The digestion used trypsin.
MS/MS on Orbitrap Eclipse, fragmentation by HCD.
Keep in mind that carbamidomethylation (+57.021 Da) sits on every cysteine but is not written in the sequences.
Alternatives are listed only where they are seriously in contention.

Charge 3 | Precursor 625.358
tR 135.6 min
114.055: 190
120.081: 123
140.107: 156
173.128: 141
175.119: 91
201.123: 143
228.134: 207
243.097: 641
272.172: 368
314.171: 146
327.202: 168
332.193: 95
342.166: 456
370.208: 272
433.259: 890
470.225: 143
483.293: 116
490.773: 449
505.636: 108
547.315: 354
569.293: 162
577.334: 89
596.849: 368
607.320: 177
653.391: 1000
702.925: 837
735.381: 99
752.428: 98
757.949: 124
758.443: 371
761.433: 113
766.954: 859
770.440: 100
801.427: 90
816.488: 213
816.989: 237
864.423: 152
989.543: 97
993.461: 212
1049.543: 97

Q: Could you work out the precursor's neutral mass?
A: Multiplying (m/z − 1.00728) by 3 gives a neutral mass of 1873.052 Da.

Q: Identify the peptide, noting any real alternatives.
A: [+42.0106]-AEVQVLVLDGRGHLLGR, probability 0.99

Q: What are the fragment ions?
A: b1+ (114.055) | y1+ (175.119) | int(VQ) (228.134) | b2+ (243.097) | a3+ (314.171) | int(VQV) (327.202) | b3+ (342.166) | y8++ (433.259) | b4+ (470.225) | y9++ (490.773) | y10++ (547.315) | b5+ (569.293) | y11++ (596.849) | y12++ (653.391) | y13++ (702.925) | y14-H2O++ (757.949) | y14-NH3++ (758.443) | y14++ (766.954) | y15++ (816.488) | y15++ iso1 (816.989) | b10-NH3+ (1049.543)

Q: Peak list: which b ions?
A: b1, b2, b3, b4 and b5.

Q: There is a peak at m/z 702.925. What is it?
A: The peak at m/z 702.925 is the ion y13++, which here means the last 13 residues (VLVLDGRGHLLGR), charge 2+.

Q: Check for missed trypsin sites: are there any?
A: The enzyme failed to cut after R11, giving a count of 1.

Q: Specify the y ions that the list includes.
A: y1, y8, y9, y10, y11, y12, y13, y14 and y15.